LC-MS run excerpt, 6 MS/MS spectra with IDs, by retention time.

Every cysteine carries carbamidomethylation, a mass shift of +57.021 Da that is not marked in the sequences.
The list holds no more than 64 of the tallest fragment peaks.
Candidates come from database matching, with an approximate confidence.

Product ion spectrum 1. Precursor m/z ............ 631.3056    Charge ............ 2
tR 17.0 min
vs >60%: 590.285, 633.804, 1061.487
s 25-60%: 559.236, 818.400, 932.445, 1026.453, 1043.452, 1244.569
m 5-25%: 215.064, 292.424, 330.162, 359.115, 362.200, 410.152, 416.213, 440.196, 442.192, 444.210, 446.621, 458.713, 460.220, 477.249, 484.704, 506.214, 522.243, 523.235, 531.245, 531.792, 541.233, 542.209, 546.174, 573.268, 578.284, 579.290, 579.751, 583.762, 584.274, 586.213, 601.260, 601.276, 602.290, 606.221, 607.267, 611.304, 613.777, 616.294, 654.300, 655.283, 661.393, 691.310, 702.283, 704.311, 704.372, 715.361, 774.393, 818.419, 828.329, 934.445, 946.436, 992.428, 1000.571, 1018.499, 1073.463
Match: SIENDINNQSK, confident, 99%
Calculated monoisotopic mass: 1260.5946 Da
Intensity explained: 40%
Bonds covered: 6 of 10
Fragment matches: y3 = 362.200, y5 = 590.285, y7 = 818.400, y8 = 932.445, y9 = 1061.487, y9^2 = 531.245, b3 = 330.162, b4 = 444.210, b5 = 559.236, y5-17 = 573.268, y9-18^2 = 522.243, b5-18 = 541.233, b5-17 = 542.209, b6-18 = 654.300, b6-17 = 655.283, a4 = 416.213

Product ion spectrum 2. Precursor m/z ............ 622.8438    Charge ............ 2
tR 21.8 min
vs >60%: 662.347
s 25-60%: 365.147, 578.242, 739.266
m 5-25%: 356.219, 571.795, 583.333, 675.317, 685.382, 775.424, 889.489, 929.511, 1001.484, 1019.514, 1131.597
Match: IIENLEETKR, probable, 90%
Calculated monoisotopic mass: 1243.6772 Da
Intensity explained: 51%
Bonds covered: 4 of 9
Fragment matches: y5 = 662.347, y6 = 775.424, y7 = 889.489, y9 = 1131.597, b3 = 356.219, y8-17 = 1001.484

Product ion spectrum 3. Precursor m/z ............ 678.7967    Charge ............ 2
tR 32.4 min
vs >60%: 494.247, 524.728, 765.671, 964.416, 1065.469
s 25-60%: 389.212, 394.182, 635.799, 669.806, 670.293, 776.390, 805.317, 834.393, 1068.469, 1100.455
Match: YQTMWEEQNK, probable, 90%
Calculated monoisotopic mass: 1355.5816 Da
Intensity explained: 50%
Bonds covered: 3 of 9
Fragment matches: y3 = 389.212, y7 = 964.416, y8 = 1065.469, y8-17^2 = 524.728, parent-18^2 = 669.806, parent-17^2 = 670.293

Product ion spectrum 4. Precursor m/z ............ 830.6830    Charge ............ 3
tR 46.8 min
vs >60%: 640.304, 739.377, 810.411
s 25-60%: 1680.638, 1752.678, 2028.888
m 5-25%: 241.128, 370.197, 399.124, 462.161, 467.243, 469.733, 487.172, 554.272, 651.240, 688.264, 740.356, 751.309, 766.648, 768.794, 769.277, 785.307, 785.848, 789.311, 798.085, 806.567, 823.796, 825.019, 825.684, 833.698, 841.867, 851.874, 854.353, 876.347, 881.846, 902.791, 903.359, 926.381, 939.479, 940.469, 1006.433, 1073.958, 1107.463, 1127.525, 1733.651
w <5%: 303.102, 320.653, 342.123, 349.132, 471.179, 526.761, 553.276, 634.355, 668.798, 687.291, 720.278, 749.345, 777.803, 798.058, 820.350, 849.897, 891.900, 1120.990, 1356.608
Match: ASGMDPETNSFGDENQAVSSYQR, probable, 90%
Calculated monoisotopic mass: 2489.0401 Da
Intensity explained: 60%
Bonds covered: 10 of 22
Fragment matches: y4 = 553.276, y5 = 640.304, y5^2 = 320.653, y6 = 739.377, y6^2 = 370.197, y7 = 810.411, y8^2 = 469.733, y9^2 = 526.761, y18 = 2028.888, b5 = 462.161, b7 = 688.264, b8 = 789.311, b9 = 903.359, b16 = 1680.638, y12-17^2 = 668.798, y14-17^2 = 785.848, y18-17^2 = 1006.433, b17-18 = 1733.651, parent-17^3 = 825.019

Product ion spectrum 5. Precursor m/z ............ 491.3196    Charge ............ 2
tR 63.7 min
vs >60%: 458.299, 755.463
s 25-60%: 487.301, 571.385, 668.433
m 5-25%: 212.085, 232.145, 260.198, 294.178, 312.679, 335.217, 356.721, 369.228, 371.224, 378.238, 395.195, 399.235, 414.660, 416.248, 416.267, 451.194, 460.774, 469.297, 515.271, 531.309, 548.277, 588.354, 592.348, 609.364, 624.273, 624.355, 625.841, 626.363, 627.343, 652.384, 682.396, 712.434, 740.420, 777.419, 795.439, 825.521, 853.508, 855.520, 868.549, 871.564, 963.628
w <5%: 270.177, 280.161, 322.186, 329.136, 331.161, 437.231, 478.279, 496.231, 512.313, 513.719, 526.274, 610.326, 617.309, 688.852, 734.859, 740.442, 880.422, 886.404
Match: LLSPIPTIK, confident, 99%
Calculated monoisotopic mass: 980.6270 Da
Intensity explained: 42%
Bonds covered: 6 of 8
Fragment matches: y2 = 260.198, y4 = 458.299, y5 = 571.385, y6 = 668.433, y7 = 755.463, y7^2 = 378.238, y8 = 868.549, y7-18^2 = 369.228

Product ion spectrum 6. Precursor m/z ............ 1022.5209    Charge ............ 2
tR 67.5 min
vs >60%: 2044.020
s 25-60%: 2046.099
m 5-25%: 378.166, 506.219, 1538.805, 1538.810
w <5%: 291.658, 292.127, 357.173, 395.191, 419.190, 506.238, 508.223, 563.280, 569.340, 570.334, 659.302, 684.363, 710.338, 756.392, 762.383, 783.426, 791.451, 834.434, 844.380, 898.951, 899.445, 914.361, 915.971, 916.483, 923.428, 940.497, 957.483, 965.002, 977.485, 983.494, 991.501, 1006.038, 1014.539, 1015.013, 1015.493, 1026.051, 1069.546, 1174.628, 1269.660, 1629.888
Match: DVYQPTASIVVDHLNMNK, probable, 90%
Calculated monoisotopic mass: 2043.0095 Da
Intensity explained: 57%
Bonds covered: 7 of 17
Fragment matches: y4 = 506.238, y6 = 756.392, y9 = 1069.546, y11 = 1269.660, y17^2 = 965.002, b3 = 378.166, b4 = 506.219, b14 = 1538.805, b8-18 = 844.380, b9-18 = 957.483, parent = 2044.020

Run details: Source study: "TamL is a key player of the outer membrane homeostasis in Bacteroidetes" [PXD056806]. The sample material stems from Flavobacterium johnsoniae. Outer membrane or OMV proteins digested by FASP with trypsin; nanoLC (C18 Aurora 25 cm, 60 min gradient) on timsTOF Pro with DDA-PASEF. Conditions of this sample: medium: CYE medium. Cleavage enzyme: trypsin. The instrument was timsTOF Pro.